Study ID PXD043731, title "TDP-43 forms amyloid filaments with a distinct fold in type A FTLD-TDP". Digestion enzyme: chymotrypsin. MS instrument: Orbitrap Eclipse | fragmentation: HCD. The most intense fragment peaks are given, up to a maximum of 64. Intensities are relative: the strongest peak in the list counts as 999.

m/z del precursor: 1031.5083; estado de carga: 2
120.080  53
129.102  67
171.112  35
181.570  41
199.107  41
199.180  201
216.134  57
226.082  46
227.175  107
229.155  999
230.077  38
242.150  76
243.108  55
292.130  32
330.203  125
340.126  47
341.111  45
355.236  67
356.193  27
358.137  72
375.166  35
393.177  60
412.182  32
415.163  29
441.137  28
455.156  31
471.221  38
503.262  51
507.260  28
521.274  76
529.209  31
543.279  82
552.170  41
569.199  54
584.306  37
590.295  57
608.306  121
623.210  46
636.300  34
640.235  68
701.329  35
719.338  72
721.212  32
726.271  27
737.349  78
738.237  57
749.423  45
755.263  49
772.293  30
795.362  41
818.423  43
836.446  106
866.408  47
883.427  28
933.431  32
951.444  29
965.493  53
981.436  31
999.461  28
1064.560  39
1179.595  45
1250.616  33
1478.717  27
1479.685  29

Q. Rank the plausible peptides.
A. LLQNDNNADVESKSGFTPL
Confidence: very high

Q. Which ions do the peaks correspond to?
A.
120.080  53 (F immonium)
129.102  67 (?)
171.112  35 (TP-CO internal)
181.570  41 (?)
199.107  41 (TP internal)
199.180  201 (a2)
216.134  57 (SK internal)
226.082  46 (?)
227.175  107 (b2)
229.155  999 (y2)
230.077  38 (ND internal)
242.150  76 (LQ internal)
243.108  55 (QN internal)
292.130  32 (SGF internal)
330.203  125 (y3)
340.126  47 (?)
341.111  45 (?)
355.236  67 (b3)
356.193  27 (LQN internal)
358.137  72 (QND internal)
375.166  35 (?)
393.177  60 (SGFT internal)
412.182  32 (?)
415.163  29 (?)
441.137  28 (?)
455.156  31 (?)
471.221  38 (LQND internal)
503.262  51 (?)
507.260  28 (?)
521.274  76 (?)
529.209  31 (?)
543.279  82 (?)
552.170  41 (?)
569.199  54 (?)
584.306  37 (b5)
590.295  57 (y11++)
608.306  121 (?)
623.210  46 (?)
636.300  34 (?)
640.235  68 (?)
701.329  35 (?)
719.338  72 (?)
721.212  32 (?)
726.271  27 (?)
737.349  78 (?)
738.237  57 (?)
749.423  45 (y7)
755.263  49 (?)
772.293  30 (?)
795.362  41 (b7-NH3)
818.423  43 (?)
836.446  106 (y8)
866.408  47 (b8-NH3)
883.427  28 (b8)
933.431  32 (?)
951.444  29 (?)
965.493  53 (y9)
981.436  31 (b9-NH3)
999.461  28 (?)
1064.560  39 (y10)
1179.595  45 (y11)
1250.616  33 (y12)
1478.717  27 (y14)
1479.685  29 (?)

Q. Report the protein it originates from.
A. Ankyrin-3 (ANK3, Q12955), residues 221 to 239.

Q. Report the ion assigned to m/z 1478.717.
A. It is y14 at m/z 1478.717: the last 14 residues (NNADVESKSGFTPL), charge 1+.

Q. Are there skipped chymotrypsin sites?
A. Total missed: 3 (after L1, L2 and F16).

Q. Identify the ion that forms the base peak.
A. m/z 229.155 is assigned as y2, that is, the last 2 residues (PL), charge 1+.